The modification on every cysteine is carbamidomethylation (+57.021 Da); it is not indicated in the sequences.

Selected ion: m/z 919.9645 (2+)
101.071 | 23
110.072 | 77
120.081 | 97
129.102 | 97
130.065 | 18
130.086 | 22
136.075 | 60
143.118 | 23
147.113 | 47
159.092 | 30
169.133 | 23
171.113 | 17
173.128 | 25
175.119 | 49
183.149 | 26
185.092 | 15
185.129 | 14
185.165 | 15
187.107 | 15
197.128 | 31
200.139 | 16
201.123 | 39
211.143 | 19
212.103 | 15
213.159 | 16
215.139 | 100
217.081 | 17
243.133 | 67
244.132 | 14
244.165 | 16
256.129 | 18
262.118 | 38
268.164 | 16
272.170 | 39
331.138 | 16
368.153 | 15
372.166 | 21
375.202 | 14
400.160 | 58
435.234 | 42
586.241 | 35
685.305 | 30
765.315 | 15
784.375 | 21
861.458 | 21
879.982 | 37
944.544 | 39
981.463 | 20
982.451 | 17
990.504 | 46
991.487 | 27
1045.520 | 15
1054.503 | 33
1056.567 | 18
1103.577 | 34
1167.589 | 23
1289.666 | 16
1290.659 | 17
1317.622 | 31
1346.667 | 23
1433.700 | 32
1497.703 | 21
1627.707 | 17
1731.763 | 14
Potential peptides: {"EIVSGWLEM(+15.99)LMVYPR": "tentative, 60%", "EIVSGWLEMLM(+15.99)VYPR": "tentative, 40%"}
The fragments leave the site open.
From protein: Myosin phosphatase Rho-interacting protein (MPRIP, Q6WCQ1)
Taxon: Homo sapiens
Observed mass: 1837.914 Da
Fragment assignments, taking the likeliest candidate: 175.12 y1+, 272.17 y2+, 435.23 y3+, 1054.50 y8+, 1167.59 y9+, 243.13 b2+, 861.46 y7-CH4SO+, 990.50 y8-CH4SO+, 1289.67 y10-CH4SO+, 215.14 a2+, 331.14 internal-SGW, 136.08 Y immonium, 159.09 W immonium, 1290.66 y10-CH4SO+ isotope

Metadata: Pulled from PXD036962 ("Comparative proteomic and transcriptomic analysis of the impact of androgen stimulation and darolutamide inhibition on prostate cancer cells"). This one is from Homo sapiens. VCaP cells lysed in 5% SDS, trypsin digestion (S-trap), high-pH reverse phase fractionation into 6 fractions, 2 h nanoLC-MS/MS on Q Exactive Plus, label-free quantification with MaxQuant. The sample: strain: VCaP; material: prostate cancer cell line. Digestion protease: trypsin. The mass spectrometer used was Q Exactive Plus, with HCD as the fragmentation method.